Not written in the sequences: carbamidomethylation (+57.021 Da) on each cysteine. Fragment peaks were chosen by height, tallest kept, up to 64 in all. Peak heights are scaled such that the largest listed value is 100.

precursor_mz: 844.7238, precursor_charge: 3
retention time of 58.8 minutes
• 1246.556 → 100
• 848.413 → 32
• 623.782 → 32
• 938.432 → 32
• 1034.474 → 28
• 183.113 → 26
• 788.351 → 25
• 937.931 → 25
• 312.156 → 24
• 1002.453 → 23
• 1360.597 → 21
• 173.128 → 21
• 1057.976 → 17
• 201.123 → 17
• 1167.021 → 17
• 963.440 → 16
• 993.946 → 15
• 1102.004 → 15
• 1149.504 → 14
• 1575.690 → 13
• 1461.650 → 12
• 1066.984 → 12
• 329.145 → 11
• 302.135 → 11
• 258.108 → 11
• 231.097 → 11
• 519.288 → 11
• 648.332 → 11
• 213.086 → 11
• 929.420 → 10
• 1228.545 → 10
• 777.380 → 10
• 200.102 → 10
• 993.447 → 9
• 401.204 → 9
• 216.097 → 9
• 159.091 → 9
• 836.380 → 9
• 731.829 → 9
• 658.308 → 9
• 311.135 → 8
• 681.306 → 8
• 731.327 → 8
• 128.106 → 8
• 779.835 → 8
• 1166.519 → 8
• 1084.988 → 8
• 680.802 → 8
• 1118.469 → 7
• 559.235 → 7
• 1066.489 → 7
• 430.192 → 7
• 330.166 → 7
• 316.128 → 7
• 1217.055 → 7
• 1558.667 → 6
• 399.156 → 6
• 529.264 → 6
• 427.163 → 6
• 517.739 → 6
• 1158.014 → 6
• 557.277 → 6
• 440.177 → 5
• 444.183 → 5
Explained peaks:
159.09 → imm W
173.13 → a2
183.11 → b2-H2O
200.10 → AQ internal
201.12 → b2
213.09 → PD internal
216.10 → NT internal
231.10 → TE internal
258.11 → QE internal
302.14 → TEA internal
311.14 → EAQ-H2O internal
312.16 → b3-H2O
316.13 → EW internal
329.15 → EAQ internal
330.17 → b3
401.20 → b4
430.19 → TEAQ internal
517.74 → y9(2+)
519.29 → y4
529.26 → b5
557.28 → QEWL internal
623.78 → y11(2+)
648.33 → y5
658.31 → b6
680.80 → y12(2+)
681.31 → y12(2+) iso1
731.33 → y13(2+)
731.83 → y13(2+) iso1
777.38 → y6
779.84 → y14-NH3(2+)
788.35 → y14(2+)
836.38 → y15-NH3(2+)
848.41 → y7
929.42 → y16-NH3(2+)
937.93 → y16(2+)
938.43 → y16(2+) iso1
963.44 → y8
993.45 → y17-H2O(2+)
993.95 → y17-NH3(2+)
1002.45 → y17(2+)
1034.47 → y9
1057.98 → y18-NH3(2+)
1066.49 → y18(2+)
1066.98 → y18(2+) iso1
1102.00 → y19(2+)
1149.50 → y10
1158.01 → y20-NH3(2+)
1166.52 → y20(2+)
1167.02 → y20(2+) iso1
1217.06 → y21(2+)
1228.55 → y11-H2O
1246.56 → y11
1360.60 → y12
1461.65 → y13
1558.67 → y14-NH3
1575.69 → y14
Match: VTEAQEWLNTNPDADAEETRDK, probability 99%
PTMs: none
Mass error: +3.3 ppm
Intensity explained: 94%
Cleavages seen: 17 of 21
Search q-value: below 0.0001
Source protein: Chaperonin protein BiP (TGME49_311720, A0A125YJG5)
Residues: 605-626
Measured neutral mass: 2531.150 Da
Order not fixed by the main ion series: W7-L8, T19-K22

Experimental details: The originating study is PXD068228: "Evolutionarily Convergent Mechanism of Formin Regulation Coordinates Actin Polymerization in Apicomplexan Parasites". Sampled organism(s): Toxoplasma gondii ME49. Sample conditions: strain: ME49; extract: in-gel tryptic digest. The digesting enzyme was trypsin. Spectra were acquired on Orbitrap Eclipse.